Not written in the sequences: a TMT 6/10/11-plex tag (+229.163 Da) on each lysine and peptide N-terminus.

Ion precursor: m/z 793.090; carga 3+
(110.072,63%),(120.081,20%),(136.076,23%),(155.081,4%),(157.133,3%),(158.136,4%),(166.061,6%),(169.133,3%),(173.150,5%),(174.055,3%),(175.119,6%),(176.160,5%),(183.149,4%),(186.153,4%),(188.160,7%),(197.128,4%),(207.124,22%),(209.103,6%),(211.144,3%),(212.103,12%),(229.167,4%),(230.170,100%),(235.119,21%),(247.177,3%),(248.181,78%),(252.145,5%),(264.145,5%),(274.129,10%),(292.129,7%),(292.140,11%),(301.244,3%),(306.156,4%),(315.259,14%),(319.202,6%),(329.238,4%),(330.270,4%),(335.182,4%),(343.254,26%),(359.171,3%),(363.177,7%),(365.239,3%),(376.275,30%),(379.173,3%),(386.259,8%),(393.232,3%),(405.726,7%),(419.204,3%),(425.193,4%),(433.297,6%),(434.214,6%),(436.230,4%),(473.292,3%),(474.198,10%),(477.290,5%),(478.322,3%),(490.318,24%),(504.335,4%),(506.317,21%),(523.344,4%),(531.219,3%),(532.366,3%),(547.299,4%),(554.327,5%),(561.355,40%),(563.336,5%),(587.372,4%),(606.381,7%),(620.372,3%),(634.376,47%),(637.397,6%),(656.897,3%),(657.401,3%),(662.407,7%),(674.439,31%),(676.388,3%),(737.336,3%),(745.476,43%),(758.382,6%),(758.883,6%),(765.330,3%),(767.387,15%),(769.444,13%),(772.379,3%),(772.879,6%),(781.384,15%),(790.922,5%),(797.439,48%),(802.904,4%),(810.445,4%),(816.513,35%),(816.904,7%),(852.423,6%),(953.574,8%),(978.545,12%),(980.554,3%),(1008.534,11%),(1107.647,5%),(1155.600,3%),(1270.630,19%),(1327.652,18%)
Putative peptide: LYQYPNFDGPHAALANK
Est. probability: 99%
Matched intensity: 71%; Bonds covered: 15 of 16; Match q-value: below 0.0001; Order not fixed by the main ion series: P5-N6
Ions assigned:
376.28	y1 +K
490.32	y2 +N
561.36	y3 +A
674.44	y4 +L
745.48	y5 +A
816.51	y6 +A
953.57	y7 +H
477.29	y7^2+
1107.65	y9 +GP
554.33	y9^2+
790.92	y13^2+
343.25	b1 +L
506.32	b2 +Y
634.38	b3 +Q
797.44	b4 +Y
1008.53	b6 +PN
1155.60	b7 +F
1270.63	b8 +D
1327.65	b9 +G
781.38	b11^2+ +PH
816.90	b12^2+ +A
852.42	b13^2+ +A
473.29	y2-NH3
772.38	b11-H2O^2+
772.88	b11-NH3^2+
315.26	a1
478.32	a2
606.38	a3
769.44	a4
155.08	int. GP
207.12	int. PH-CO
209.10	int. HA
212.10	int. PN
235.12	int. PH
292.13	int. YQ
292.14	int. GPH
306.16	int. PHA
359.17	int. PNF
363.18	int. GPHA
474.20	int. PNFD
531.22	int. PNFDG
110.07	imm. H
120.08	imm. F
136.08	imm. Y
230.17	whole tag

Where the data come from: Sample organism: Equus caballus. The digest was prepared with trypsin. The experiment used Q Exactive HF as its mass spectrometer.